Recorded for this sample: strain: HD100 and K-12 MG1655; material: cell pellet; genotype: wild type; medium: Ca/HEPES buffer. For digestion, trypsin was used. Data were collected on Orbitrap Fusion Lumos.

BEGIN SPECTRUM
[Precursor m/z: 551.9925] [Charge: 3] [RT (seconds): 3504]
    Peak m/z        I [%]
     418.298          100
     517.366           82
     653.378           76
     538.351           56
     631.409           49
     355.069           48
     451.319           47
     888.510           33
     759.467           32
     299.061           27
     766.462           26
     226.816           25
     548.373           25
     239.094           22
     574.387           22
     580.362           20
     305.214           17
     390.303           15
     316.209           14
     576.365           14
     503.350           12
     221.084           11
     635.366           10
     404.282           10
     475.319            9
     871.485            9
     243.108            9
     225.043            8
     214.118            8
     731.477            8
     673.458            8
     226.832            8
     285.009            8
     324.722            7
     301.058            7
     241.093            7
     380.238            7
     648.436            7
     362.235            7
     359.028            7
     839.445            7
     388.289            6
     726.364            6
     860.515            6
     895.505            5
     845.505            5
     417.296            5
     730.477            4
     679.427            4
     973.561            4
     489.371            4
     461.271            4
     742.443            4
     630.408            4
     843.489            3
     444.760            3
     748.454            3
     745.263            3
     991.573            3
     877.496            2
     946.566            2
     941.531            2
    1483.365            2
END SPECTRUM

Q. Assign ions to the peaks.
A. [(451.319, "y1 +K[TMTpro]"), (538.351, "y2 +S"), (653.378, "y3 +D"), (766.462, "y4 +I"), (895.505, "y5 +E"), (418.298, "b1 +[TMTpro]-L"), (517.366, "b2 +V"), (631.409, "b3 +N"), (759.467, "b4 +Q"), (888.510, "b5 +E"), (635.366, "y3-H2O"), (748.454, "y4-H2O"), (877.496, "y5-H2O"), (742.443, "b4-NH3"), (871.485, "b5-NH3"), (390.303, "a1"), (489.371, "a2"), (731.477, "a4"), (860.515, "a5"), (214.118, "internal-VN"), (243.108, "internal-NQ"), (305.214, "intact tag")]

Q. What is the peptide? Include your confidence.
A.
- [TMTpro]-LVNQEIDSK[TMTpro] (firm, 99%)
Probable co-eluting peptide: [TMTpro]-VVAVGDQVEK[TMTpro]/3 at m/z 551.33, with b2 503.350, b3 574.387, y2 580.362, b4 673.458, y3 679.427, b5 730.477, b6 845.505, b7 973.561